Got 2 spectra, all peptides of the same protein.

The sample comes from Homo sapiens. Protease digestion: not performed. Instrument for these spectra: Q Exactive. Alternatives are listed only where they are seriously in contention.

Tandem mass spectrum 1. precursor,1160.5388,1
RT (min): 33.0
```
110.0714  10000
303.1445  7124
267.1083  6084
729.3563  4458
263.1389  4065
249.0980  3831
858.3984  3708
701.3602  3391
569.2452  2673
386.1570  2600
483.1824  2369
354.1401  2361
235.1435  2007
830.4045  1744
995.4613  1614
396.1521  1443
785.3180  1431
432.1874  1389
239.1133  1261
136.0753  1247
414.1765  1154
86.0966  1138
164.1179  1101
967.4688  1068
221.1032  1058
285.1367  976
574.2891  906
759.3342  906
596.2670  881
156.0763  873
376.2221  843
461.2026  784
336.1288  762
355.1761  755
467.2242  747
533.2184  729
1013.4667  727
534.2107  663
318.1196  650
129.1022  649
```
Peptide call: VYISEHEHF
Probability: 99%
Identified fragments: 86.0966 immonium L/I, 110.0714 immonium H, 136.0753 immonium Y, 235.1435 a2+, 239.1133 EH-CO internal, 249.0980 EH-H2O internal, 263.1389 b2+, 267.1083 EH internal, 285.1367 y2-H2O+, 303.1445 y2+, 336.1288 SEH-H2O internal, 354.1401 SEH internal, 376.2221 b3+, 396.1521 EHE internal, 414.1765 y3-H2O+, 432.1874 y3+, 467.2242 ISEH internal, 483.1824 SEHE internal, 569.2452 y4+, 574.2891 b5-H2O+, 701.3602 a6+, 729.3563 b6+, 785.3180 y6+, 830.4045 a7+, 858.3984 b7+, 967.4688 a8+, 995.4613 b8+

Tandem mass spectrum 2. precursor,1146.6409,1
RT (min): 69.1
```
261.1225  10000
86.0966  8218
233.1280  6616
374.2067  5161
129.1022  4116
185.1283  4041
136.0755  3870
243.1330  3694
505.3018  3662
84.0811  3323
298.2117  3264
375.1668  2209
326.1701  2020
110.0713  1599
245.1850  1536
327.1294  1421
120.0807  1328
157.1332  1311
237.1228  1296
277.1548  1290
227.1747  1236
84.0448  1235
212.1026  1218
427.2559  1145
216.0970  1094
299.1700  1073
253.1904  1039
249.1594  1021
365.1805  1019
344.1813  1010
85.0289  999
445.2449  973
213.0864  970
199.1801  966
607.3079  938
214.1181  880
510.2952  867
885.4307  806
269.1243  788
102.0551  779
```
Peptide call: ALLETNPYLL
Probability: 99%
Identified fragments: 84.0448 immonium E-H2O, 86.0966 immonium L/I, 102.0551 immonium E, 136.0755 immonium Y, 157.1332 a2+, 185.1283 b2+, 227.1747 y2-H2O+, 245.1850 y2+, 298.2117 b3+, 326.1701 LET-H2O internal, 344.1813 LET internal, 374.2067 PYL internal, 375.1668 NPY internal, 427.2559 b4+, 505.3018 y4+, 510.2952 b5-H2O+, 885.4307 b8-NH3+

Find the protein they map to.
Putative lipid scramblase CLPTM1 (CLPTM1, O96005).

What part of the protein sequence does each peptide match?
VYISEHEHF (107-115), ALLETNPYLL (348-357).

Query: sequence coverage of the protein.
That is 19 of 669 residues, so 3%.